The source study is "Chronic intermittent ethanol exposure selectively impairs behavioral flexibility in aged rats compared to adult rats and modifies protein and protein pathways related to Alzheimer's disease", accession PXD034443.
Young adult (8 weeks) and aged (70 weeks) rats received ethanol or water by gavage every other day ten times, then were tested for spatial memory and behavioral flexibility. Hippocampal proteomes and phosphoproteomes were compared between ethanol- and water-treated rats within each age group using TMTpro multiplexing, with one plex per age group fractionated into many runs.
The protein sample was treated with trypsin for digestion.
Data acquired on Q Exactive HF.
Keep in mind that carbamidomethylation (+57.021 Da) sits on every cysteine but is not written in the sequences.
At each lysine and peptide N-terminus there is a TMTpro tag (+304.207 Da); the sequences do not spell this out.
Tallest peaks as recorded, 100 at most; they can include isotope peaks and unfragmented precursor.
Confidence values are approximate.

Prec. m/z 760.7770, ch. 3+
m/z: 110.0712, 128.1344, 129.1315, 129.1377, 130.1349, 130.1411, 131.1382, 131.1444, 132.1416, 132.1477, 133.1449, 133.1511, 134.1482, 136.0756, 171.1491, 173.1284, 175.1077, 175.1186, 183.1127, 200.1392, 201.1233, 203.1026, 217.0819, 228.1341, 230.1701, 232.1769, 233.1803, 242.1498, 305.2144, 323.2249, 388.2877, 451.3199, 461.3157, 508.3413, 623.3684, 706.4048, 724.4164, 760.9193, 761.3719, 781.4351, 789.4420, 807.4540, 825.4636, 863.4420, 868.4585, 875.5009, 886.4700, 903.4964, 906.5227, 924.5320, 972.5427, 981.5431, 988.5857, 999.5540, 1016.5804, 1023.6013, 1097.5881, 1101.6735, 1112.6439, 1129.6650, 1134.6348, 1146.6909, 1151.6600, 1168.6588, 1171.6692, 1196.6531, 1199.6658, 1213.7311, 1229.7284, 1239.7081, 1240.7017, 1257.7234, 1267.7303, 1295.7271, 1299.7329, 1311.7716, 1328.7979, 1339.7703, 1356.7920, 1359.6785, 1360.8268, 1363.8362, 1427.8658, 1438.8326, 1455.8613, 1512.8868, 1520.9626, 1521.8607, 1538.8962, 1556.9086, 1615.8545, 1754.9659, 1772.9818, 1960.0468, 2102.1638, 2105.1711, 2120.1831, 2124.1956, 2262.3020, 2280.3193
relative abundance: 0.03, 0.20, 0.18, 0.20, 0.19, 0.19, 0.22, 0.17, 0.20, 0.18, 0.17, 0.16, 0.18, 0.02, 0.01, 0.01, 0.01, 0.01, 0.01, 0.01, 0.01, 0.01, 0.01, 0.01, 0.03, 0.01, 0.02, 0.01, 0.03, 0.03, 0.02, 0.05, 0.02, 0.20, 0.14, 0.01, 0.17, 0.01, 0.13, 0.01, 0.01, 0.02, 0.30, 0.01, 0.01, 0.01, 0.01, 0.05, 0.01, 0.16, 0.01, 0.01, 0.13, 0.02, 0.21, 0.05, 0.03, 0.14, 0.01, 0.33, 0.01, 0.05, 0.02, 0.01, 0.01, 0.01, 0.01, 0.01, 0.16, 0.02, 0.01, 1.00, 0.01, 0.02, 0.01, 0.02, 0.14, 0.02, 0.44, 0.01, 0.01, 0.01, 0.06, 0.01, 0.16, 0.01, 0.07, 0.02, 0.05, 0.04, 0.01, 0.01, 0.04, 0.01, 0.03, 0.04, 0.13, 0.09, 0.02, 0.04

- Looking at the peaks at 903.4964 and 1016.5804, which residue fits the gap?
  Here the gap is 113.0840, a match for leucine or isoleucine (L/I) with its residue mass of 113.0841.

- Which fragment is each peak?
  451.3199 = y1 | 508.3413 = y2 | 623.3684 = y3 | 724.4164 = y4 | 825.4636 = y5 | 924.5320 = y6 | 1023.6013 = y7 | 1151.6600 = y8 | 461.3157 = b1 | 903.4964 = b6 | 1016.5804 = b7 | 1129.6650 = b8 | 1257.7234 = b9 | 1356.7920 = b10 | 1455.8613 = b11 | 1556.9086 = b12 | 1772.9818 = b14 | 706.4048 = y4-H2O | 807.4540 = y5-H2O | 906.5227 = y6-H2O | 1134.6348 = y8-NH3 | 886.4700 = b6-NH3 | 999.5540 = b7-NH3 | 1112.6439 = b8-NH3 | 1239.7081 = b9-H2O | 1339.7703 = b10-NH3 | 1438.8326 = b11-NH3 | 1538.8962 = b12-H2O | 1754.9659 = b14-H2O | 875.5009 = a6 | 988.5857 = a7 | 1101.6735 = a8 | 1229.7284 = a9 | 1328.7979 = a10 | 1427.8658 = a11 | 2280.3193 = precursor | 173.1284 = SL-CO internal | 175.1077 = TT-CO internal | 183.1127 = SL-H2O internal | 200.1392 = QV-CO internal | 201.1233 = SL internal | 203.1026 = TT internal | 217.0819 = TD internal | 228.1341 = QV internal | 242.1498 = IQ internal | 305.2144 = cleaved tag | 128.1344 = reporter | 129.1315 = reporter | 129.1377 = reporter | 130.1349 = reporter | 130.1411 = reporter | 131.1382 = reporter | 131.1444 = reporter | 132.1416 = reporter | 132.1477 = reporter | 133.1449 = reporter | 133.1511 = reporter | 134.1482 = reporter | 1240.7017 = b9-H2O M+1

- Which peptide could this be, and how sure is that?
  1. RPNSGSLIQVVTTDGK (0.99)

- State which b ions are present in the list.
  b1, b6, b7, b8, b9, b10, b11, b12 and b14.

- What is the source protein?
  Dihydropteridine reductase (Qdpr, P11348), residues 218 to 233.

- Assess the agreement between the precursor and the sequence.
  Calculated m/z 760.7771 implies an error of -0.1 ppm.

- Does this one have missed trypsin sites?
  Missed sites: 0.